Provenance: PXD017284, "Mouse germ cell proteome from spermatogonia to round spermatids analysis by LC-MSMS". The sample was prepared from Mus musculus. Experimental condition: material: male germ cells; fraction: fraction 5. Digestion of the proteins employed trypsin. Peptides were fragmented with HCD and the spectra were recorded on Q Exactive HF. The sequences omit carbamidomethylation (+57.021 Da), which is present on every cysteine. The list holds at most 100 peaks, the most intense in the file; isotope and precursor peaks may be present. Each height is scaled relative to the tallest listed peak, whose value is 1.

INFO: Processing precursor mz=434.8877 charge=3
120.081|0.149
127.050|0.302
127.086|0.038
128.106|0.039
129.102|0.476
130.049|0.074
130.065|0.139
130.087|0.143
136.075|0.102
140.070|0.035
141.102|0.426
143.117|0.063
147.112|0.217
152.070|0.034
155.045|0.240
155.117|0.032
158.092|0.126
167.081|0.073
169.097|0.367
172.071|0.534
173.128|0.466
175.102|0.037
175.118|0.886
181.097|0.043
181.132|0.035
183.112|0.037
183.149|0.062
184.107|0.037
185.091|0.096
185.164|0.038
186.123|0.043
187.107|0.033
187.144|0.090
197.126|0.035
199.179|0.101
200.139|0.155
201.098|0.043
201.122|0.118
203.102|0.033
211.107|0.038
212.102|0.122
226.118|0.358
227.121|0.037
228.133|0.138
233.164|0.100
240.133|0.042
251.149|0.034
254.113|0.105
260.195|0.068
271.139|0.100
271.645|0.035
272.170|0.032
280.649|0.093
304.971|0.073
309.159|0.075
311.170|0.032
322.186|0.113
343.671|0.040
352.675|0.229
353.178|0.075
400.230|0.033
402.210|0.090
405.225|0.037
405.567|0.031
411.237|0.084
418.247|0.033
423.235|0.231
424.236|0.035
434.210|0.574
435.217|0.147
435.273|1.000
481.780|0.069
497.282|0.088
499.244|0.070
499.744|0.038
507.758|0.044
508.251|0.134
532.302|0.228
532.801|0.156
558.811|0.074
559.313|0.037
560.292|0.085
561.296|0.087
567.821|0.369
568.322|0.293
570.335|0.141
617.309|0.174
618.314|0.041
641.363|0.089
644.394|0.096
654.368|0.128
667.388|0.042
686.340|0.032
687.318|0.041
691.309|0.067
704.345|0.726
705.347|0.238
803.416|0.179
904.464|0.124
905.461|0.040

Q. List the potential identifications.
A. {"GNVQTVSGHTFR": 0.99}

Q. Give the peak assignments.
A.
175.118,y1
322.186,y2
423.235,y3
560.292,y4
280.649,y4++
617.309,y5
309.159,y5++
704.345,y6
352.675,y6++
803.416,y7
402.210,y7++
904.464,y8
172.071,b2
271.139,b3
686.340,b7
158.092,y1-NH3
405.225,y3-H2O
271.645,y4-H2O++
687.318,y6-NH3
343.671,y6-H2O++
507.758,y9-H2O++
508.251,y9-NH3++
155.045,b2-NH3
254.113,b3-NH3
120.081,Imm-F
353.178,y6++ 13C
424.236,y3 13C
618.314,y5 13C
705.347,y6 13C
905.461,y8 13C

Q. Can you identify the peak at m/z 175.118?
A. m/z: 175.118 | Ion: y1 | Description: the last residue (R), charge 1+

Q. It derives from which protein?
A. O-phosphoseryl-tRNA(Sec) selenium transferase (Sepsecs, Q6P6M7), residues 409 to 420.

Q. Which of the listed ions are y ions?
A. y1, y2, y3, y4, y5, y6, y7 and y8.